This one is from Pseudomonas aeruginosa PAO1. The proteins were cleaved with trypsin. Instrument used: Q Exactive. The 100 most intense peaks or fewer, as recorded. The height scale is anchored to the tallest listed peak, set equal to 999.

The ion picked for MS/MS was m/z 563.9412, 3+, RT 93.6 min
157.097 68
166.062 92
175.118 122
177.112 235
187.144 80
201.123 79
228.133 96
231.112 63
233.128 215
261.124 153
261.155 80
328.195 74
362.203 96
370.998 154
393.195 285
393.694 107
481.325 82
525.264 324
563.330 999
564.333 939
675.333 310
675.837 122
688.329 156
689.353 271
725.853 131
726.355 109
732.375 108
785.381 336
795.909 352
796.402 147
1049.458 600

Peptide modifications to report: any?
No modification to report.

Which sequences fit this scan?
1) KQAVDFTDPYYTNK | 0.99

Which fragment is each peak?
y2 +NK 261.155; y3 +T 362.203; y4 +Y 525.264; y5 +Y 688.329; y6 +P 785.381; y6^2 393.195; b3 +KQA 328.195; b6 +VDF 689.353; y6^2+i 393.694

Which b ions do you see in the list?
b3 and b6.

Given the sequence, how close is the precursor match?
We calculate m/z 563.9421, so the error is -1.7 ppm.

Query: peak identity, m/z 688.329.
The ion y5 accounts for m/z 688.329: the last 5 residues (YYTNK), charge 1+.

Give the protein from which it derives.
Amino acid (Lysine/arginine/ornithine/histidine/octopine) ABC transporter periplasmic binding protein (PA5153, Q9HU31), residues 99 to 112.